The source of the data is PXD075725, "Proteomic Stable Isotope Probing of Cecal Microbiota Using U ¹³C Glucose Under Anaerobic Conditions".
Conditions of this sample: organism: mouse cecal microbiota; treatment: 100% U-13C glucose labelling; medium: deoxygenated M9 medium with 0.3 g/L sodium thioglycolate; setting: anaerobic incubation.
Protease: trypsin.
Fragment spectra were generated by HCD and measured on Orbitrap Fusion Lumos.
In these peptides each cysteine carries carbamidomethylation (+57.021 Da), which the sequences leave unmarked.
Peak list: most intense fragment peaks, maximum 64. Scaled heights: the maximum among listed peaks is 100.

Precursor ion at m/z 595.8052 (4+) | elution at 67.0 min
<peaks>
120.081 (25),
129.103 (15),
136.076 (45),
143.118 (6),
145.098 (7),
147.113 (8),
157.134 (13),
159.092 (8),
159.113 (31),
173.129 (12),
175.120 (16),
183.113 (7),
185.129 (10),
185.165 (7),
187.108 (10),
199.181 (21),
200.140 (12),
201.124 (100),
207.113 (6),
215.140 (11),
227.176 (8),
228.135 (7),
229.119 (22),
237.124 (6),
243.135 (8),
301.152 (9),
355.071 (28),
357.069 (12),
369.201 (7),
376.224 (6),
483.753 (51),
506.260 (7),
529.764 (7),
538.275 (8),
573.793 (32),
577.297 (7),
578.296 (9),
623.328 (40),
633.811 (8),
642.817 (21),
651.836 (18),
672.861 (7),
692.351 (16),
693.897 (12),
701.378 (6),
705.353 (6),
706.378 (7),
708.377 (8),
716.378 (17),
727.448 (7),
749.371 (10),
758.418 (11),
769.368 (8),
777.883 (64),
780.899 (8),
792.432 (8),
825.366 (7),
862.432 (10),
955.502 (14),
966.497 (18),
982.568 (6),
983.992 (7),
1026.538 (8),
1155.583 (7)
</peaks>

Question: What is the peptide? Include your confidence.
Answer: SVNLGSVYESVVAQELQAHGHR
Assignment confidence: 99%
Could also be: nothing close

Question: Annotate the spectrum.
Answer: 136.08 imm. Y | 159.11 a2 | 175.12 y1 | 187.11 b2 | 301.15 b3 | 369.20 y3 | 506.26 y4 | 529.76 y9-NH3 2+ | 538.28 y9 2+ | 573.79 y10 2+ | 577.30 y5 | 623.33 y11 2+ | 672.86 y12 2+ | 705.35 y6 | 716.38 y13 2+ | 780.90 y14 2+ | 862.43 y15 2+ | 983.99 y18 2+